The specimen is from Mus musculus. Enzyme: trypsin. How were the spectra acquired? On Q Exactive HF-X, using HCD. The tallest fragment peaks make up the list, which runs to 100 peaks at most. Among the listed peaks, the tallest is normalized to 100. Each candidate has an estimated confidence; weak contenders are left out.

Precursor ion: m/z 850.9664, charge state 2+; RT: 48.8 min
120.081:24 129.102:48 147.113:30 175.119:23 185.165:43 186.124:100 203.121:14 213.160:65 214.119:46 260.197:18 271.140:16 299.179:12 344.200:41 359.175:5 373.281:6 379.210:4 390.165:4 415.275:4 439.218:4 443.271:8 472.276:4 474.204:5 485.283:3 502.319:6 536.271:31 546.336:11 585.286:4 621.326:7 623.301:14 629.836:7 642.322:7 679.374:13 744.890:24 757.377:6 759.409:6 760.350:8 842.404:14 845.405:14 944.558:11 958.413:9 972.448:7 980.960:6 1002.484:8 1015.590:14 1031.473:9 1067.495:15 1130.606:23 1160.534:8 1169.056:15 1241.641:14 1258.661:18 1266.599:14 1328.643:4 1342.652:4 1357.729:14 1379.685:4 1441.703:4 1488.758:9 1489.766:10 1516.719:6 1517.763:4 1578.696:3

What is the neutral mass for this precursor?
Multiplying (m/z − 1.00728) by 2 gives a neutral mass of 1699.918 Da.

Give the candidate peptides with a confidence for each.
VIMVQDAGKQEELLK, 0.99

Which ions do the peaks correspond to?
147.113 y1, 260.197 y2, 373.281 y3, 502.319 y4, 944.558 y8, 1015.590 y9, 1130.606 y10, 1258.661 y11, 629.836 y11++, 1357.729 y12, 679.374 y12++, 1488.758 y13, 744.890 y13++, 213.160 b2, 344.200 b3, 443.271 b4, 1328.643 b12, 129.102 y1-H2O, 1241.641 y11-NH3, 621.326 y11-NH3++, 185.165 a2, 415.275 a4, 186.124 int GK, 359.175 int MVQ, 474.204 int MVQD, 1489.766 y13 isotope
Probably mixed in: NVGFATNNSEHITYLEHSPYEK, 3+, precursor 850.74. Ions: 214.119 b2, 271.140 b3, 439.218 y3, 536.271 y4, 623.301 y5, 1002.484 y8, 1266.599 y10, 1379.685 y11